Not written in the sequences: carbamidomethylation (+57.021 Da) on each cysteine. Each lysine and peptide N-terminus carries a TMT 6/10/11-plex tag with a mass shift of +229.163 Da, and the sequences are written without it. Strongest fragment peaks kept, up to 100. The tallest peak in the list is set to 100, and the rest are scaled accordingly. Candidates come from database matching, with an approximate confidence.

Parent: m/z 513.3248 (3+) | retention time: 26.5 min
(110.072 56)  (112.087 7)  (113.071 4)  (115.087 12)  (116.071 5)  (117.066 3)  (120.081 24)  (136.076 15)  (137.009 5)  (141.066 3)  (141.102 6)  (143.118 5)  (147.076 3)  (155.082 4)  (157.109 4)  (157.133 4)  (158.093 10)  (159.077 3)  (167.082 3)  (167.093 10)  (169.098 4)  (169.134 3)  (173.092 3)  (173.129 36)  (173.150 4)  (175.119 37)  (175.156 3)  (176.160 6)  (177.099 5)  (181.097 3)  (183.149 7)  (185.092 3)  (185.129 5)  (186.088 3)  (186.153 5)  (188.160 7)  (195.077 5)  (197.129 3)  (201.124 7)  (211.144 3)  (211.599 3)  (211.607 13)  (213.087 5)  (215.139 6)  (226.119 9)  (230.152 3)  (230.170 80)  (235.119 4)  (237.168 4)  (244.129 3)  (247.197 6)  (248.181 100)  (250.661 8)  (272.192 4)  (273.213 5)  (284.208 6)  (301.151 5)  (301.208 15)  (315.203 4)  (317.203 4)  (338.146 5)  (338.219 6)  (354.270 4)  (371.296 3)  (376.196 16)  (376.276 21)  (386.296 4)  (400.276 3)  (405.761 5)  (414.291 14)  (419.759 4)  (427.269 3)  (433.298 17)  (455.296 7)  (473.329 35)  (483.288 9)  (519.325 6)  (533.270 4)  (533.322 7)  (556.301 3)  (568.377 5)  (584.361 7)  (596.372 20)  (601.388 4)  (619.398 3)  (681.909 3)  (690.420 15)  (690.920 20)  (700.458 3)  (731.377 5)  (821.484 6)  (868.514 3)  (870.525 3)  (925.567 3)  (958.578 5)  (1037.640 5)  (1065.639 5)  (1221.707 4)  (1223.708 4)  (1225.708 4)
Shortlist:
* GGRLPQVQPK, probability 90%
Mods: only the fixed ones; Precursor error: +1.3 ppm; Matched intensity: 25%; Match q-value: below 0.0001; Source protein: Pentapeptide repeat (Synpcc7942_0415, Q31R72); Taxon: Synechococcus elongatus; Neutral mass: 1536.953 Da
Annotation:
112.087 → imm R-NH3
230.170 → whole tag
237.168 → y2²⁺
250.661 → b3²⁺
376.276 → y1
419.759 → b6²⁺
473.329 → y2
483.288 → b3-NH3
533.322 → b8²⁺
584.361 → y3-NH3
596.372 → b4-NH3
601.388 → y3
700.458 → y4
821.484 → b6-NH3
925.567 → y6
1037.640 → a8
1065.639 → b8

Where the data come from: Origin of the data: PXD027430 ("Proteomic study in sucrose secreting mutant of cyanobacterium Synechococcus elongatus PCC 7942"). The sample analysed here came from Synechococcus elongatus PCC 7942 = FACHB-805. Sample details: strain: PCC 7942. Protease for the digest: trypsin. Acquired on Q Exactive HF.